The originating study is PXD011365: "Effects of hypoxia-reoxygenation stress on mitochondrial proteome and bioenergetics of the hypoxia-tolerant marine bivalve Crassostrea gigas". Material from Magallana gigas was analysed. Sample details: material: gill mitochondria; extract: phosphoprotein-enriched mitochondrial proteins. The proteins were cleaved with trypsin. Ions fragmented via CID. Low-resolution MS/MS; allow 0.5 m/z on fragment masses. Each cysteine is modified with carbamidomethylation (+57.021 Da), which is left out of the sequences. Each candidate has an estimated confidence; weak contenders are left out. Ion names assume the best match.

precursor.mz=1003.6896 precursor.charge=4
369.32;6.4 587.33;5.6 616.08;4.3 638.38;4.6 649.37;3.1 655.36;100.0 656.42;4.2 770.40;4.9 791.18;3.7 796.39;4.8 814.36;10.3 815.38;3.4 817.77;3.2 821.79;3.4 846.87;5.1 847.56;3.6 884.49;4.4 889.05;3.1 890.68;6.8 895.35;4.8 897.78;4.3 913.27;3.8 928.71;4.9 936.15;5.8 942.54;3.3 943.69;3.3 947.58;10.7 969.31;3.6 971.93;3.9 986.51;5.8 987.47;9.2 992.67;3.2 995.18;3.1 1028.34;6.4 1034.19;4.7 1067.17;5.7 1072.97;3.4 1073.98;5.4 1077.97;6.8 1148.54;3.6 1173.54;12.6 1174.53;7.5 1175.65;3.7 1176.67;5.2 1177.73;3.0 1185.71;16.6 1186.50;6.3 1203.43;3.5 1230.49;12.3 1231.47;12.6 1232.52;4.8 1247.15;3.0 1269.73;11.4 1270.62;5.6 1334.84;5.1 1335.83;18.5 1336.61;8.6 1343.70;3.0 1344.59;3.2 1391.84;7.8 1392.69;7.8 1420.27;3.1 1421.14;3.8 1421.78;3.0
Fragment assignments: 814.36 is y6; 1173.54 is y9; 1230.49 is y10; 1343.70 is y11; 1072.97 is b17^2; 1185.71 is b19^2; 1269.73 is b21^2; 1420.27 is b24^2; 796.39 is y6-H2O; 815.38 is y6 isotope; 1174.53 is y9 isotope; 1344.59 is y11 isotope
Top candidate: EYMETQMGPDYYYGRPYPQPAMIGPYVYDMETR
Reliability: 90%
Chemical formula: C181H255N41O55S4
Intensity explained: 20%
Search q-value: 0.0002
Neutral mass: 4010.729 Da